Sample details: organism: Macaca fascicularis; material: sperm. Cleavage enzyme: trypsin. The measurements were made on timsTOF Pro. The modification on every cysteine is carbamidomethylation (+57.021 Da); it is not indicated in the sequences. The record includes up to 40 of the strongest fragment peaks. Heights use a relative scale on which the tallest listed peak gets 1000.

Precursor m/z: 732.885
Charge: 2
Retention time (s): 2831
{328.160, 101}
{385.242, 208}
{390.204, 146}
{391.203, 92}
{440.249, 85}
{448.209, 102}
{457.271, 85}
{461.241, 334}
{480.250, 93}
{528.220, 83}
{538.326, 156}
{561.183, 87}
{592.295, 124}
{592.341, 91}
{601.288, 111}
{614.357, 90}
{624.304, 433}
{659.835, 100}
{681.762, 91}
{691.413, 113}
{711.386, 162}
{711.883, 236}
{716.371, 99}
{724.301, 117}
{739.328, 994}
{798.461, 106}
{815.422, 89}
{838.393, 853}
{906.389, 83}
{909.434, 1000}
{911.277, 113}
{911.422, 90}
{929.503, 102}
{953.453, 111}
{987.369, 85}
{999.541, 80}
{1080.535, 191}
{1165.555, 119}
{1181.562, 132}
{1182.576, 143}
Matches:
#1 GIITK[Carbamyl]AVDYATNR	good
Molecular formula: C63H105N19O21
Theoretical neutral mass: 1463.7732 Da
Bond coverage: 7 of 12
Order taken from the database: G1-T4, T11-R13
Peak identities: b4 385.242 | y3 390.204 | int ITK[Carbamyl]A 457.271 | y4 461.241 | b5-H2O 538.326 | y5 624.304 | y6 739.328 | y7 838.393 | y8 909.434 | y9 1080.535